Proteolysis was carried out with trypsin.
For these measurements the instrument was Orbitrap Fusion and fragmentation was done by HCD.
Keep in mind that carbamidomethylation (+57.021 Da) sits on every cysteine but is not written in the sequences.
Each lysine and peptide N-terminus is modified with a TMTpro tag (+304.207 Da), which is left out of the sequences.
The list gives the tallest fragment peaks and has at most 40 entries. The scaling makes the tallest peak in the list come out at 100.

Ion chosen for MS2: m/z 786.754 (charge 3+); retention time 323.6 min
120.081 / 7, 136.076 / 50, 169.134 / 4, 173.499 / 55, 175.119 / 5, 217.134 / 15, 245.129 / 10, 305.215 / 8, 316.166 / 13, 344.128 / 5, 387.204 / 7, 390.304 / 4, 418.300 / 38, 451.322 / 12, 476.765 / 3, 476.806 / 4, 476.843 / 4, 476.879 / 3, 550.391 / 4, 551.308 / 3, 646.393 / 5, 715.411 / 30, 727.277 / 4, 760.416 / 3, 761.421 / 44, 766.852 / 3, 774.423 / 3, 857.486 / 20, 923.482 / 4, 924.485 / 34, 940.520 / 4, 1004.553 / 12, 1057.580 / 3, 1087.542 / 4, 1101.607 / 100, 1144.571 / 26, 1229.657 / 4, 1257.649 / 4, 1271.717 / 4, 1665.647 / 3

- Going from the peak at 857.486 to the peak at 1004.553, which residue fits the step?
  With a residue mass of 147.068, phenylalanine (F) matches the gap of 147.067.

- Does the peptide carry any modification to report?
  Nope.

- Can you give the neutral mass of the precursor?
  The value is 2357.240 Da, the product of (m/z − 1.00728) and 3.

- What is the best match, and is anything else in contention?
  #1 LPMDYYGIPFAAPTALASR [99%]

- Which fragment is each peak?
  imm(F) at 120.081, imm(Y) at 136.076, y1 at 175.119, PF-CO internal at 217.134, PF internal at 245.129, tag ion at 305.215, y3-NH3 at 316.166, PMD internal at 344.128, PFAA internal at 387.204, a1 at 390.304, b1 at 418.300, y11 2+ at 551.308, b3 at 646.393, y7 at 715.411, PMDYYG internal at 727.277, b4 at 761.421, y9 at 857.486, b5 at 924.485, y10 at 1004.553, b6 at 1087.542, y11 at 1101.607, b7 at 1144.571, a8 at 1229.657, b8 at 1257.649, y13 at 1271.717

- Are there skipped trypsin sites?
  No missed cleavages.

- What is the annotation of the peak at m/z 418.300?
  It is b1 at m/z 418.300: the first residue (L), charge 1+.